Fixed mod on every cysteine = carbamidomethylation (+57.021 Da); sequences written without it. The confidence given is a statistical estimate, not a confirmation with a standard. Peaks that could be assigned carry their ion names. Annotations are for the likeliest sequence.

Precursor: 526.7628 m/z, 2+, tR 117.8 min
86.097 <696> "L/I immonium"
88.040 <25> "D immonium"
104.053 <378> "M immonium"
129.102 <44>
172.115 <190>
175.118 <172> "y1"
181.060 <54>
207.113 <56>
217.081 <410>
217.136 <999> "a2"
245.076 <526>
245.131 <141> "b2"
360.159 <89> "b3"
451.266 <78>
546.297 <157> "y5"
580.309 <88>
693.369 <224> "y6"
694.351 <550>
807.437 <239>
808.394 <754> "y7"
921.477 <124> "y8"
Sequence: MLDFTQAAR, 99%
PTMs: none
Explained intensity: 63%
Backbone bonds with an ion: 5 of 8
Measured neutral mass: 1051.511 Da
Order not shown by the fragments: T5-A8

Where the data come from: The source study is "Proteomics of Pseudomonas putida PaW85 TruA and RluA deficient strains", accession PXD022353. Sampled organism(s): Pseudomonas putida KT2440. Sample conditions: strain: PaW85 (KT2440 isogenic); material: whole cells; genotype: wild type; medium: M9 glucose + casamino acids; time: mid-log phase. Enzyme: trypsin. The experiment used LTQ Orbitrap XL as its mass spectrometer.